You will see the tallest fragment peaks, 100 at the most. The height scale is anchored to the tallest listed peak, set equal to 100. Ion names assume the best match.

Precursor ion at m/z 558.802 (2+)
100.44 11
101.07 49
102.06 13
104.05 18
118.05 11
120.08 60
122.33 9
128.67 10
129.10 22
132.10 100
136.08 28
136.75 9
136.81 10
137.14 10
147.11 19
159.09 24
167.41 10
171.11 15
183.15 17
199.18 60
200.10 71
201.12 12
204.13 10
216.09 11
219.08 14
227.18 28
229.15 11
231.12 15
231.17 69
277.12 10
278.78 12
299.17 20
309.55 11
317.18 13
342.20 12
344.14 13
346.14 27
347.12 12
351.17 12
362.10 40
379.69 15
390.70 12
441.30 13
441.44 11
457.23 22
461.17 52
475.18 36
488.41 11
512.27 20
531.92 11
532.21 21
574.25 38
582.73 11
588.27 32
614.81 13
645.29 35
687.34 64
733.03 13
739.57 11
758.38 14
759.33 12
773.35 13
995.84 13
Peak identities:
- y(1), 132.10
- y(2), 231.17
- b(2), 227.18
- b(3), 342.20
- b(4), 457.23
- b(5), 588.27
- b(6), 687.34
- b(7), 758.38
- a(2), 199.18
- int. VAQ, 299.17
- int. IDD, 344.14
- int. DMV, 346.14
- int. DDM, 362.10
- int. DDMV, 461.17
- int. IDDM, 475.18
- Q immonium, 101.07
- M immonium, 104.05
Peptide matches: {"LIDDMVAQVL": "near certain"}
Mods: none
Chemical formula: C49H85N11O16S
Calculated mass: 1115.5896 Da
Intensity explained: 46%
Cleavages seen: 8 of 9
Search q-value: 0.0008
Specificity: one end was not made by the enzyme
Residues whose order the peaks leave open: none

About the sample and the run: Biological source: Homo sapiens. Experimental condition: material: brain; extract: sarkosyl-insoluble fraction; clinical group: Parkinson's disease; method: label-free LC-MS/MS, Q Exactive Plus. The peptides come from proteins digested with trypsin. Fragment ions were generated by HCD.